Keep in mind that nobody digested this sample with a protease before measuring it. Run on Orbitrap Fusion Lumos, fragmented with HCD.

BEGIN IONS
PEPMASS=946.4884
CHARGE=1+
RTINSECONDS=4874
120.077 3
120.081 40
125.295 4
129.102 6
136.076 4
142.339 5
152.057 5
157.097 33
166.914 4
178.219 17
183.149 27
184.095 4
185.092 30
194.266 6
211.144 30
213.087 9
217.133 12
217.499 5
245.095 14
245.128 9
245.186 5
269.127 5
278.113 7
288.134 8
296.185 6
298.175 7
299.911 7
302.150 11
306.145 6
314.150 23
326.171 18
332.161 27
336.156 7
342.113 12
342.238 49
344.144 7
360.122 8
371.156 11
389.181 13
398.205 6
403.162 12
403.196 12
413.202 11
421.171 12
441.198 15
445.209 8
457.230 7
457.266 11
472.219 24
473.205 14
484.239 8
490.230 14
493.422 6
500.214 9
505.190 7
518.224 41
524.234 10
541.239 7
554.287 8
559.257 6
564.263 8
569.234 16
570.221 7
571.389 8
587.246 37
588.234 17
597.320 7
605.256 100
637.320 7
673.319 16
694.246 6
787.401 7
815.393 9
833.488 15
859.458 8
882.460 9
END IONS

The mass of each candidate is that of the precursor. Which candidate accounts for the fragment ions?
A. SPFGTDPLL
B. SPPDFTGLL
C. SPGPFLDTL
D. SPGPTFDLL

SPFGTDPLL (A). Count the b and y ions that match: 10 for A, 4 for B, 3 for C and 4 for D.

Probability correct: 99%
Explained peaks:
b6+ 605.256
y3+ 342.238
int(PFGTD) 518.224
imm F 120.081
b6-H2O+ 587.246
a2+ 157.097
b2+ 185.092
b3+ 332.161
b5-H2O+ 472.219
int(DPL) 326.171
b5+ 490.230
b4+ 389.181
int(FGTD) 421.171
int(PFGT) 403.196
int(GTDP) 371.156
y4+ 457.266
int(PFG) 302.150
b8+ 815.393
int(FGT-H2O) 288.134
y8+ 859.458
a8+ 787.401
y6-H2O+ 597.320
int(FGT) 306.145
y2+ 245.186